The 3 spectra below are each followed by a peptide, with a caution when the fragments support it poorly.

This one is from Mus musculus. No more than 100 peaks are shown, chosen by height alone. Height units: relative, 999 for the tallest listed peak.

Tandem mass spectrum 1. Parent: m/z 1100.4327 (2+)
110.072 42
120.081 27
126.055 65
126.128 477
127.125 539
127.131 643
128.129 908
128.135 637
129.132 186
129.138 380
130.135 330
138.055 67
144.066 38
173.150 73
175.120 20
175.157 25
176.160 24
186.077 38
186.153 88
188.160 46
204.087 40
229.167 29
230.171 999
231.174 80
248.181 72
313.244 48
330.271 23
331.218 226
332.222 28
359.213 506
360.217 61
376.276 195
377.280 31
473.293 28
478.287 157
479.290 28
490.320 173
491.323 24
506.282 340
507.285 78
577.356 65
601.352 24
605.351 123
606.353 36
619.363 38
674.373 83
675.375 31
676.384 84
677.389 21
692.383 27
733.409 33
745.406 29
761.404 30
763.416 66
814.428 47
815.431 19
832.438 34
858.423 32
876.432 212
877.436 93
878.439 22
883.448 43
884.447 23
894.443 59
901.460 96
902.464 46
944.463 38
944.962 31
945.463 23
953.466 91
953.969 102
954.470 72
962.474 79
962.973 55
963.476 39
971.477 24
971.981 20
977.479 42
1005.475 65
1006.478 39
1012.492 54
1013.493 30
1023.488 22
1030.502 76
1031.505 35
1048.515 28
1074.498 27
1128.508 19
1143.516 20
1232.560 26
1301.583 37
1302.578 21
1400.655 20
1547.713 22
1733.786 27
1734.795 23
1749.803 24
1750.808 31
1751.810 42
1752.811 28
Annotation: 230.171 is intact tag | 128.129 is reporter | 127.131 is reporter | 128.135 is reporter | 127.125 is reporter | 359.213 is b1 | 126.128 is reporter | 129.138 is reporter | 506.282 is b2 | 130.135 is reporter | 331.218 is a1 | 876.432 is b6-H2O | 376.276 is y1 | 129.132 is reporter | 490.320 is y2 | 478.287 is a2 | 605.351 is b3 | 877.436 is b6-H2O isotope | 676.384 is y4 | 674.373 is b4-H2O | 231.174 is intact tag isotope | 507.285 is b2 isotope | 577.356 is a3 | 1005.475 is b7-H2O | 360.217 is b1 isotope | 894.443 is b6 | 1006.478 is b7-H2O isotope | 619.363 is y3 | 606.353 is b3 isotope | 377.280 is y1 isotope | 675.375 is b4-H2O isotope | 761.404 is b5-H2O | 745.406 is y5-H3PO4 | 332.222 is a1 isotope | 473.293 is y2-NH3 | 479.290 is a2 isotope | 692.383 is b4 | 120.081 is Imm-F | 491.323 is y2 isotope | 601.352 is y3-H2O | 1023.488 is b7 | 878.439 is b6-H2O 2nd isotope | 677.389 is y4 isotope
Call: (+229.16)-EFVSSDES(+79.97)S(+79.97)S(+79.97)GENK(+229.16)
Estimated confidence: 65%
Not ruled out: (+229.16)-EFVSS(+79.97)DES(+79.97)S(+79.97)SGENK(+229.16) (25%)
Same sequence; the site is what is uncertain.
Neutral mass: 2198.851 Da

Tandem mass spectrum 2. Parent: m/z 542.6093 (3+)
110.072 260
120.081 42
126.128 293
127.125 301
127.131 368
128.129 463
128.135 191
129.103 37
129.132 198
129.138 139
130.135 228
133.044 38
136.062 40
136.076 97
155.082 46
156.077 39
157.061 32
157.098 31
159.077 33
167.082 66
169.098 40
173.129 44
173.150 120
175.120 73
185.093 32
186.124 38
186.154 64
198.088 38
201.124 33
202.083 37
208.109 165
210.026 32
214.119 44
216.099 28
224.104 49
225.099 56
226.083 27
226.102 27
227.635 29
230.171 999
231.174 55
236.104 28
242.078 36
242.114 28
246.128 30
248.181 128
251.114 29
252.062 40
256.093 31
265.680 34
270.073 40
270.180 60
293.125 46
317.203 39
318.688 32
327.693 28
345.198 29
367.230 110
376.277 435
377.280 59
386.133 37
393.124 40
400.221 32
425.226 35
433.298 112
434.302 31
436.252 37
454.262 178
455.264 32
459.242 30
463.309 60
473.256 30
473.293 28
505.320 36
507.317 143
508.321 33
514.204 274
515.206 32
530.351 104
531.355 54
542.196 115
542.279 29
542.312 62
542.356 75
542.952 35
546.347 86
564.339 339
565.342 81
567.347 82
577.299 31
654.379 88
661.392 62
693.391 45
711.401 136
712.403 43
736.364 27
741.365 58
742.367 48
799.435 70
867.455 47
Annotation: 230.171 is intact tag | 128.129 is reporter | 376.277 is y1 | 127.131 is reporter | 564.339 is y3 | 127.125 is reporter | 126.128 is reporter | 110.072 is Imm-H | 130.135 is reporter | 129.132 is reporter | 128.135 is reporter | 454.262 is b2 | 507.317 is y2 | 129.138 is reporter | 711.401 is b5 | 367.230 is b1 | 654.379 is b4 | 567.347 is b3 | 565.342 is y3 isotope | 661.392 is y4 | 377.280 is y1 isotope | 231.174 is intact tag isotope | 867.455 is b7-H3PO4 | 693.391 is b5-H2O | 712.403 is b5 isotope | 436.252 is b2-H2O | 508.321 is y2 isotope | 318.688 is b4-H2O 2+ | 455.264 is b2 isotope | 227.635 is b2 2+ | 327.693 is b4 2+
Call: (+229.16)-HSLSGSS(+79.97)PGMK(+229.16)
Estimated confidence: 80%
Not ruled out: (+229.16)-HSLSGS(+79.97)SPGMK(+229.16) (20%)
Same sequence; the site is what is uncertain.
Neutral mass: 1624.806 Da

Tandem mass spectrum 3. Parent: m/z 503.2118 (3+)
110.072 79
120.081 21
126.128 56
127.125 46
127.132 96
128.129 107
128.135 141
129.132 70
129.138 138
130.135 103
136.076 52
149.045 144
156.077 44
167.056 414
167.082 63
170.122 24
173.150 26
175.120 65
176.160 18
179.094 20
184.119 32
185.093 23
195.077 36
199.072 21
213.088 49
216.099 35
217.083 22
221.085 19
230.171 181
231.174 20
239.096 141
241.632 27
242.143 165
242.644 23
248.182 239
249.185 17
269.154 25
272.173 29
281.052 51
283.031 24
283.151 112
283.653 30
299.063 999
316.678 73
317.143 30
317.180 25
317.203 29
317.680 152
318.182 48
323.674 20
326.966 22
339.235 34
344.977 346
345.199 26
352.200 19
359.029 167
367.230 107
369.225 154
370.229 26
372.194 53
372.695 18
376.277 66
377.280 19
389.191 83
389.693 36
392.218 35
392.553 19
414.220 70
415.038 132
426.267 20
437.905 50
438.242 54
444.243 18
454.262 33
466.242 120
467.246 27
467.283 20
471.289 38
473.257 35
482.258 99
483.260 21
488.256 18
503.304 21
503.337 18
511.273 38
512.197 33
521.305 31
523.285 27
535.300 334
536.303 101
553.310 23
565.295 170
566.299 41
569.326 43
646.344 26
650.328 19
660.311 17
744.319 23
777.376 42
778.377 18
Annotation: 535.300 is y5-H3PO4 | 230.171 is intact tag | 565.295 is b3-H3PO4 | 369.225 is y3 | 128.135 is reporter | 129.138 is reporter | 283.151 is b3-H3PO4 2+ | 128.129 is reporter | 367.230 is b1 | 130.135 is reporter | 536.303 is y5-H3PO4 isotope | 482.258 is b2 | 127.132 is reporter | 389.191 is b5-H3PO4 2+ | 110.072 is Imm-H | 129.132 is reporter | 175.120 is y1 | 126.128 is reporter | 438.242 is y4-H3PO4 | 127.125 is reporter | 777.376 is b5-H3PO4 | 566.299 is b3-H3PO4 isotope | 389.693 is b5-H3PO4 2+ isotope | 339.235 is a1 | 454.262 is a2 | 184.119 is b1 2+ | 283.653 is b3-H3PO4 2+ isotope | 317.143 is y5 2+ | 272.173 is y2 | 241.632 is b2 2+ | 370.229 is y3 isotope | 483.260 is b2 isotope | 231.174 is intact tag isotope | 650.328 is y6-H3PO4 | 352.200 is y3-NH3 | 778.377 is b5-H3PO4 isotope
Call: (+229.16)-HDT(+79.97)PDPS(+79.97)PPR
Estimated confidence: 99%
Calculated mass: 1506.6108 Da
Bonds covered: 6 of 9
Neutral mass: 1506.614 Da